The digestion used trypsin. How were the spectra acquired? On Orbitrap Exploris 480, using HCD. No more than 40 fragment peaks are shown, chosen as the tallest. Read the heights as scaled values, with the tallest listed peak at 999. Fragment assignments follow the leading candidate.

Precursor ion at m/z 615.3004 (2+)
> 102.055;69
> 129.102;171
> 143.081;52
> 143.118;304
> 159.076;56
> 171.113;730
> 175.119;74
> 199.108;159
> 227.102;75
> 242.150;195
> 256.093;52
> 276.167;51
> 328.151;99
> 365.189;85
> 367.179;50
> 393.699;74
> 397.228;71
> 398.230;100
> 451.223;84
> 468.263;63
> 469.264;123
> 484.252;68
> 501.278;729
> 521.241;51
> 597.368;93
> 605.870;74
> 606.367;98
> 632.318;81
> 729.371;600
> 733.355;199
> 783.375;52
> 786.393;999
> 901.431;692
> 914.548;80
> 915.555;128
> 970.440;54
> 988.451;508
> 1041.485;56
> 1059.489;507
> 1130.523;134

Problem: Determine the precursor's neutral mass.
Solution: The value is 1228.586 Da, the product of (m/z − 1.00728) and 2.

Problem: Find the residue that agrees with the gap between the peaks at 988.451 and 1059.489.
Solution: The spacing of 71.038 matches alanine (A), whose residue mass is 71.037.

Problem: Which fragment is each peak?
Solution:
175.119  y1
276.167  y2
501.278  y4
632.318  y5
729.371  y6
365.189  y6^2
786.393  y7
393.699  y7^2
988.451  y9
1059.489  y10
1130.523  y11
171.113  b2
242.150  b3
484.252  y4-NH3
970.440  y9-H2O
1041.485  y10-H2O
521.241  y10-H2O^2
143.118  a2
143.081  int AA
159.076  int AS

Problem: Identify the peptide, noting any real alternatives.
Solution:
  VAASDGPMPQTR (99%)

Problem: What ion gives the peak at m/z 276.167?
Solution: The ion at m/z 276.167 is y2, corresponding to the last 2 residues (TR), charge 1+.

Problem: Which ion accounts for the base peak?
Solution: Ion: y7. m/z: 786.393. Corresponds to the last 7 residues (GPMPQTR), charge 1+.